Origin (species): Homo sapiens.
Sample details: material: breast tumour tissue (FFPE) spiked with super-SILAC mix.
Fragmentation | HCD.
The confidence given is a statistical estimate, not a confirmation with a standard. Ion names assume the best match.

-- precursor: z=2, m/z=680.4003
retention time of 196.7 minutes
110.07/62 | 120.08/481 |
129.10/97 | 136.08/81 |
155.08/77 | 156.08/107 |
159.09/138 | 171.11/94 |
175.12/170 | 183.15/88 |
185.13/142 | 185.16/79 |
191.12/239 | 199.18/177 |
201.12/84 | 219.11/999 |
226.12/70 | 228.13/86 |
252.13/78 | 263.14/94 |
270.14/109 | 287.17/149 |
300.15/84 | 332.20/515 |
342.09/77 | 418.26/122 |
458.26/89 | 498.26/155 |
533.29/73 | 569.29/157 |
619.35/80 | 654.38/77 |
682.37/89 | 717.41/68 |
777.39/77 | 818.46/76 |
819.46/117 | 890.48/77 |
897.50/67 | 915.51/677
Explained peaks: {"418.26": "y4", "533.29": "y5", "717.41": "y7", "818.46": "y8", "915.51": "y9", "458.26": "y9++", "219.11": "b2", "332.20": "b3", "129.10": "y1-H2O", "897.50": "y9-H2O", "191.12": "a2", "185.13": "internal AL", "201.12": "internal LS", "252.13": "internal PTA-H2O", "270.14": "internal PTA", "300.15": "internal ALD", "498.26": "internal PTALD", "569.29": "internal PTALDA", "120.08": "imm. F"}
Proposed peptide: FALIPTALDALSK, 70%; FALLPTALDALSK, 25%
Observed mass: 1358.786 Da